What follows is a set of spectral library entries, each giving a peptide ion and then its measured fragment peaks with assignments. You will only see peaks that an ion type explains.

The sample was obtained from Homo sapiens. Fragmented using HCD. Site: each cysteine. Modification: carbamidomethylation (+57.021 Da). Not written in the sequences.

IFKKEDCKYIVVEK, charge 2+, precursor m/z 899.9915
- 120.081 [844] F immonium
- 129.102 [9999] y1-H2O+
- 130.086 [436] y1-NH3+
- 147.112 [1710] y1+
- 233.164 [2102] a2+
- 257.196 [1095] int KK
- 258.144 [2539] y2-H2O+
- 261.159 [671] b2+
- 276.155 [1758] y2+
- 276.170 [859] int FK
- 375.223 [2536] y3+
- 474.291 [1609] y4+
- 517.348 [459] b4+
- 606.807 [485] b9++
- 646.391 [538] b5+
- 663.345 [795] b10++
- 705.866 [1197] y11++
- 712.881 [1133] b11++
- 761.413 [1148] b6+
- 762.418 [1240] b12++
- 769.914 [2185] y12++
- 826.939 [680] b13++
- 891.484 [379] parent-NH3++
- 1038.566 [968] y8+
- 1135.572 [419] y9-H2O+
- 1153.587 [729] y9+
- 1212.612 [464] b9+
- 1264.633 [533] y10-H2O+
- 1282.629 [1606] y10+
- 1325.694 [782] b10+
- 1410.735 [1726] y11+
- 1424.760 [1148] b11+
- 1523.841 [856] b12+
- 1538.816 [467] y12+
Confidence: confident, 99%